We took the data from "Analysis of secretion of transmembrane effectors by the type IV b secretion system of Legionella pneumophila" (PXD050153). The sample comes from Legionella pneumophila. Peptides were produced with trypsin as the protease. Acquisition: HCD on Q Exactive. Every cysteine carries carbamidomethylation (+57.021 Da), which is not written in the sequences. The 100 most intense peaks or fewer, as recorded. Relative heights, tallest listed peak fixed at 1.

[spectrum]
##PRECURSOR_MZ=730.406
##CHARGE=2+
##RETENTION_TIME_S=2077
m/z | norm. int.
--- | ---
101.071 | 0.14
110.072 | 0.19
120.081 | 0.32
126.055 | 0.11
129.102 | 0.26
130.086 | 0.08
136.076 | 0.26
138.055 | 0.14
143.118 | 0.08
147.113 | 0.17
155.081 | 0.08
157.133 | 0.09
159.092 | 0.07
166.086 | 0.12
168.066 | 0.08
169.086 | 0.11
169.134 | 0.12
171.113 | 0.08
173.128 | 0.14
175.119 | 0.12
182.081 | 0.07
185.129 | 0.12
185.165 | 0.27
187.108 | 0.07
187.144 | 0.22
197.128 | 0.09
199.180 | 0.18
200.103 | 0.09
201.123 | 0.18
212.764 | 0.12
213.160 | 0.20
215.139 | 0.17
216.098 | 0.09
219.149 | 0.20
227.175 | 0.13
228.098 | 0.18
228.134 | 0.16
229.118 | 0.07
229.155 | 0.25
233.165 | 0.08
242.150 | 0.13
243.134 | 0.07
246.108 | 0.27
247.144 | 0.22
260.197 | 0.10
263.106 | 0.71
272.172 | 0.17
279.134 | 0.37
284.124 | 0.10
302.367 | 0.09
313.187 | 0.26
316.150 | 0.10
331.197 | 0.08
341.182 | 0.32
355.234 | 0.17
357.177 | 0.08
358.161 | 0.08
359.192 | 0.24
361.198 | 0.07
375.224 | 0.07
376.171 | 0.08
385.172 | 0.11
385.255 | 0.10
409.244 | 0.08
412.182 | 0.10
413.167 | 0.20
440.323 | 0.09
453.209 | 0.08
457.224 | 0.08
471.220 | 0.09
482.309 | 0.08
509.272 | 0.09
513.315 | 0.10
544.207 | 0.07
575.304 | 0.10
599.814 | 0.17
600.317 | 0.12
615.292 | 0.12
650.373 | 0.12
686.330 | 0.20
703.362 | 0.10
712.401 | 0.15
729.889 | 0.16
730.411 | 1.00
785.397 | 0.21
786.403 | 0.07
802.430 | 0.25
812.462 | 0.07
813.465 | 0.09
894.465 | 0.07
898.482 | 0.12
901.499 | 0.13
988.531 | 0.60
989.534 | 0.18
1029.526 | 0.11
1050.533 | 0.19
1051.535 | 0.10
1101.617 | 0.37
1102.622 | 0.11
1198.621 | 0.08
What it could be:
  SGTIISVVQAEDLK [0.99]
PTMs: none
Chemical formula: C63H110N16O23
Monoisotopic mass: 1458.7930 Da
Matched intensity: 27%
Cleavages seen: 10 of 13
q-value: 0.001
Taxon: Legionella pneumophila
Assignments:
y9	988.53
y10	1101.62
b4-H2O	341.18
b3	246.11
y1-H2O	129.10
y7	802.43
b4	359.19
y7-NH3	785.40
y6-NH3	686.33
y9 M+1	989.53
b3-H2O	228.10
y1	147.11
imm(Q)	101.07
y8	901.50
y10 M+1	1102.62
y2	260.20
y6	703.36
y5	575.30
a4	331.20
y1-NH3	130.09
internal EDL	358.16
y3	375.22
y7-NH3 M+1	786.40